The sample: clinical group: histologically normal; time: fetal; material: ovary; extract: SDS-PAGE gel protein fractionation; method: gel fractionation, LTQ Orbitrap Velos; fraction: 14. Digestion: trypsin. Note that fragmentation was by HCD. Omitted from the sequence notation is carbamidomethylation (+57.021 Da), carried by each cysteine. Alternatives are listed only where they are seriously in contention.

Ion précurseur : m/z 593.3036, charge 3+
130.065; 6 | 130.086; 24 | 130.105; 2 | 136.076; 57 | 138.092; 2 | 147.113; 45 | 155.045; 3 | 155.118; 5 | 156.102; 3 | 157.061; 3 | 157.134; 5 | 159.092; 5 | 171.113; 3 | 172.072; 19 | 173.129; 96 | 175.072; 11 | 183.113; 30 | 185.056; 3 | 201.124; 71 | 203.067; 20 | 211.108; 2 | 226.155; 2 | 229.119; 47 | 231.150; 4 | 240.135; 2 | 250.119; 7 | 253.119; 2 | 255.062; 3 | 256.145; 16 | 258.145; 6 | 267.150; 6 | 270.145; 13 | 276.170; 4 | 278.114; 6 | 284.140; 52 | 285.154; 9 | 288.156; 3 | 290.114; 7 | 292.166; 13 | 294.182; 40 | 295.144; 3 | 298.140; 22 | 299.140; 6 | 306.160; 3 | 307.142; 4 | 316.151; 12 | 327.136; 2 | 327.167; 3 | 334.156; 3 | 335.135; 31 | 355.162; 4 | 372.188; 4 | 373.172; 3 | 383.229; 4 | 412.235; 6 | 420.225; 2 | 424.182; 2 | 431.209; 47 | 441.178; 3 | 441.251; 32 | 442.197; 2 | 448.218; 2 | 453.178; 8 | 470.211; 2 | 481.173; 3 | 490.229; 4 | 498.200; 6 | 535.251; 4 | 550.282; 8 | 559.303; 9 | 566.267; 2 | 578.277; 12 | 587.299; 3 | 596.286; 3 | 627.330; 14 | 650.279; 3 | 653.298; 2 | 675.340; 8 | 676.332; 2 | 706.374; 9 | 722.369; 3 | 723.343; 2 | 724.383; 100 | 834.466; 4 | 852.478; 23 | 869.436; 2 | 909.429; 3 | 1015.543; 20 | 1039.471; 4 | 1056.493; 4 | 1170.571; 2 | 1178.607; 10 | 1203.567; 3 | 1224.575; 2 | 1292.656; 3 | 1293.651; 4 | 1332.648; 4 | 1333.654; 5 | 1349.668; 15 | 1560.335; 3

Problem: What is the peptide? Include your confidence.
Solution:
* LN(deam)SIGNYYKPWFFK (confidence 99%)

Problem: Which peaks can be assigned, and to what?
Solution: {"147.113": "y1", "294.182": "y2", "441.251": "y3", "627.330": "y4", "724.383": "y5", "852.478": "y6", "1015.543": "y7", "1178.607": "y8", "1292.656": "y9", "1349.668": "y10", "675.340": "y10^2", "229.119": "b2", "316.151": "b3", "130.086": "y1-NH3", "276.170": "y2-H2O", "1332.648": "y10-NH3", "211.108": "b2-H2O", "298.140": "b3-H2O", "201.124": "a2", "288.156": "a3", "587.299": "prec-H2O^3", "171.113": "int. IG", "172.072": "int. GN", "175.072": "int. N(deam)S-CO", "185.056": "int. N(deam)S-H2O", "203.067": "int. N(deam)S", "226.155": "int. KP", "240.135": "int. SIG-H2O", "250.119": "int. NY-CO", "256.145": "int. PW-CO", "258.145": "int. SIG", "267.150": "int. FF-CO", "278.114": "int. NY", "284.140": "int. PW", "285.154": "int. IGN", "292.166": "int. YK", "295.144": "int. FF", "299.140": "int. YY-CO", "306.160": "int. WF-CO", "327.136": "int. YY", "334.156": "int. WF", "335.135": "int. GNY", "372.188": "int. SIGN", "373.172": "int. N(deam)SIG", "412.235": "int. KPW", "431.209": "int. PWF", "441.178": "int. NYY", "448.218": "int. IGNY", "498.200": "int. GNYY", "559.303": "int. KPWF", "578.277": "int. PWFF", "136.076": "immonium Y", "159.092": "immonium W", "1293.651": "y9 iso1", "1333.654": "y10-NH3 iso1"}